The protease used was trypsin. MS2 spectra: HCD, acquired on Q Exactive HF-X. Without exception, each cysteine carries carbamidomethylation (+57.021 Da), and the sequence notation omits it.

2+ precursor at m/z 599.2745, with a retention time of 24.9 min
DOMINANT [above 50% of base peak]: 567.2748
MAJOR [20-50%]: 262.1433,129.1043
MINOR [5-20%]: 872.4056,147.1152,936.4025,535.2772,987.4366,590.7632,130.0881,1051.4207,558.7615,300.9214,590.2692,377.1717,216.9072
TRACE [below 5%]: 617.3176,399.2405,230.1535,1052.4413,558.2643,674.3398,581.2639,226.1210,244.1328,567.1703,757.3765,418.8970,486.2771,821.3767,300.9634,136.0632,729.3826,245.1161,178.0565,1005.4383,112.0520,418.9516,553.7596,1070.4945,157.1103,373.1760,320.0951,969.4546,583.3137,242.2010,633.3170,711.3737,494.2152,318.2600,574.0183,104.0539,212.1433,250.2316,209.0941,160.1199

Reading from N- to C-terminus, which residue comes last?
The residue is lysine (K).

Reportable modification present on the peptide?
Yes, this peptide carries oxidation on M7.

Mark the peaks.
y1 = 147.12, y2 = 262.14, y3 = 377.17, b3 = 399.24, b4 = 486.28, b5 = 617.32, b6 = 674.34, b7 = 821.38, b8 = 936.40, b9 = 1051.42, y1-H2O = 129.10, y1-NH3 = 130.09, y2-H2O = 244.13, y2-NH3 = 245.12, b7-CH4SO = 757.38, b8-CH4SO = 872.41, b9-CH4SO = 987.44, a2 = 242.20, parent-CH4SO^2 = 567.27, parent-H2O^2 = 590.27, parent-NH3^2 = 590.76, int GM(+15.99)D = 320.10, imm. M = 104.05

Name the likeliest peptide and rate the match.
RIESMGM(+15.99)DDK
Confidence in the match: 0.95